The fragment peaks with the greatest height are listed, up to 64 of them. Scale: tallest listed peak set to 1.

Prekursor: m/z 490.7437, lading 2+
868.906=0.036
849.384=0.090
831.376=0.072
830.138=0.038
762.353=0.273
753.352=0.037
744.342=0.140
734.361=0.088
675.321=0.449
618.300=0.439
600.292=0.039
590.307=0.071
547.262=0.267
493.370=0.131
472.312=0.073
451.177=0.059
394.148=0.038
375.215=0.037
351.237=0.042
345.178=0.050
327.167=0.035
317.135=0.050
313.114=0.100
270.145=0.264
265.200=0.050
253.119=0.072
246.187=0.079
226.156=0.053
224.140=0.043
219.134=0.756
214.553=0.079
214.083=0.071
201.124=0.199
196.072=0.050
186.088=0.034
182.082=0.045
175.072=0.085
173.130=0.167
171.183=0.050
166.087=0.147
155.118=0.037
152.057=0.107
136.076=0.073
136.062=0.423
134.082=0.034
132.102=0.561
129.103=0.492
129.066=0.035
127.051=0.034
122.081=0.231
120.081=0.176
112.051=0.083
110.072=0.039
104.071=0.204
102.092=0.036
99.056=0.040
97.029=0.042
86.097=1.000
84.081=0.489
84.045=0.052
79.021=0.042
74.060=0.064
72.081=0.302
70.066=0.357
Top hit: RAFDGAGSSL
Reliability: 99%
Other contenders: n/a
Modifications: none; Molecular formula: C41H65N13O15; Monoisotopic mass: 979.4723 Da; Precursor mass error: +0.5 ppm; Matched intensity: 49%; Bonds covered: 6 of 9; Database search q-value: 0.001; Protein: RelA-associated inhibitor (PPP1R13L, Q8WUF5); Taxon: Homo sapiens; Measured neutral mass: 979.473 Da; Order taken from the database: R1-F3, D4-G5
Explained peaks: imm(L/I) 86.097 | imm(F) 120.081 | GA internal 129.066 | y1 132.102 | SS internal 175.072 | GAG internal 186.088 | y2-H2O 201.124 | y2 219.134 | y4-H2O 345.178 | b3 375.215 | b5 547.262 | a6 590.307 | b6-H2O 600.292 | b6 618.300 | b7 675.321 | a8 734.361 | b8-H2O 744.342 | b8 762.353 | b9-H2O 831.376 | b9 849.384

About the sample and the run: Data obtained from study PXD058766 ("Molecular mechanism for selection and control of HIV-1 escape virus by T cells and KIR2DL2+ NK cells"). The study's record names Homo sapiens and Human immunodeficiency virus 1. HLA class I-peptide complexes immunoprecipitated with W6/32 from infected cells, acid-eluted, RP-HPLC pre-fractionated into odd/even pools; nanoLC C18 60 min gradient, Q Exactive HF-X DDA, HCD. Sample conditions: strain: CD4.221-C*12:02; material: B lymphoblastoid cells; treatment: HIV-1 NL4-3 PolV472A infection; genotype: virus Pol V472A mutant; time: 3 days post infection; extract: HLA class I peptides (W6/32 immunoprecipitation); fraction: odd fraction pool. The peptides went into the measurement without being digested by a protease.